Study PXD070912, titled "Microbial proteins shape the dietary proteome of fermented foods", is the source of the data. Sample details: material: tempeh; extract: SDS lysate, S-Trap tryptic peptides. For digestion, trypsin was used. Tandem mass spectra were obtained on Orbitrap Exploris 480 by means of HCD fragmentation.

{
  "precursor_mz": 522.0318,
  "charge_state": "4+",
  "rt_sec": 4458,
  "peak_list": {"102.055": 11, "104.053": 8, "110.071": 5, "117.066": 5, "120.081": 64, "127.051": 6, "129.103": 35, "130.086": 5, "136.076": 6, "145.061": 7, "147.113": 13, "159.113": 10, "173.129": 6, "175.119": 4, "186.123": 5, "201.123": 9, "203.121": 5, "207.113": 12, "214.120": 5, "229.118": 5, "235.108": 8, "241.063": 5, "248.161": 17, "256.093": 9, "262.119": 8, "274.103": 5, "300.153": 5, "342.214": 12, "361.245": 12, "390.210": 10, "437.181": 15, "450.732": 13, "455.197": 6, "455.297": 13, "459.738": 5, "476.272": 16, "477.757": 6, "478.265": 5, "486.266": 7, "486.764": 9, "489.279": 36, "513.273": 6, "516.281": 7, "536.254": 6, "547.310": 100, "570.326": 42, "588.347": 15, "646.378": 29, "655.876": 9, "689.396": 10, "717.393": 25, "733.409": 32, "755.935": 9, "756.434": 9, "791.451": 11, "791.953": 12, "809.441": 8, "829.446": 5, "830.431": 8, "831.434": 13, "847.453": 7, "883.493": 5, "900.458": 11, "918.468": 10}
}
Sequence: GSEVMASIGEKLGSAAHTLVK, highly likely, 90%
Mods: none | Elemental formula: C89H153N25O30S | Calculated mass: 2084.0936 Da | Mass error: +2.2 ppm | Matched intensity: 20% | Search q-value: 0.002 | Stretches of unproven order: G1-S2, V4-M5, S7-I8, G9-L12, G13-V20
Annotation:
129.103: y1-H2O+
147.113: y1+
791.953: y16++ M+1
102.055: immonium E
791.451: y16++
756.434: y15++ M+1
755.935: y15++
655.876: y13++
256.093: b3-H2O+
104.053: immonium M
145.061: b2+
127.051: b2-H2O+
130.086: y1-NH3+
883.493: y9+
274.103: b3+
110.071: immonium H
117.066: a2+
Further peaks fit a co-eluting peptide: KNVLDFNSVADLTK (3+), giving y2+ 248.161, b3+ 342.214, y3+ 361.245, b4+ 455.297, y4+ 476.272, y5+ 547.310, b5+ 570.326, y6+ 646.378, b6+ 717.393, y7+ 733.409, b7+ 831.434, y8+ 847.453, b8+ 918.468